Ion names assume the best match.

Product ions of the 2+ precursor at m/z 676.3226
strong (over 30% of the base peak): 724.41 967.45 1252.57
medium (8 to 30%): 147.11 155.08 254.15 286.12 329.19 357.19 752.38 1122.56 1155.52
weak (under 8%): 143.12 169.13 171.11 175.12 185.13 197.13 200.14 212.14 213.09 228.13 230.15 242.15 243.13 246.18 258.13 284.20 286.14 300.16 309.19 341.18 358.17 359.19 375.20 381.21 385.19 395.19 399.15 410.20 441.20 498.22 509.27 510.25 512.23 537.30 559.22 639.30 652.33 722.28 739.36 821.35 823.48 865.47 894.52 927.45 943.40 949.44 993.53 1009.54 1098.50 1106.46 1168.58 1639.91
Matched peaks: 147.11 [y1 +K], 246.18 [y2 +V], 537.30 [y4 +QY], 652.33 [y5 +D], 739.36 [y6 +S], 967.45 [y8 +PM], 1098.50 [y9 +M], 1155.52 [y10 +G], 1252.57 [y11 +P], 197.13 [b2 +VP], 254.15 [b3 +G], 385.19 [b4 +M], 943.40 [b9], 1106.46 [b10 +Y], 949.44 [y8-H2O], 169.13 [a2], 357.19 [a4], 155.08 [PG internal], 286.12 [PGM internal], 559.22 [PMSDQ internal], 722.28 [PMSDQY internal]
Proposed peptide: VPGMPMSDQYVK (99%)
Modifications: none
Matched intensity: 56%
Bonds covered: 10 of 11
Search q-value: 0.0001
Taxon: Mus musculus
Precursor neutral mass: 1350.631 Da
Residues the ladder does not order: P5-M6

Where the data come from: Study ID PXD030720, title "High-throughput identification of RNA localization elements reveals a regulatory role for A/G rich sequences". This one is from Mus musculus. Conditions of this sample: material: RNA pull-down eluate from differentiated neuronal cell lysate; extract: desthiobiotinylated RNA affinity purification. The digesting enzyme was trypsin. MS/MS acquired on Q Exactive HF. Fragment peaks have been charge-reduced to 1+ wherever their charge could be determined.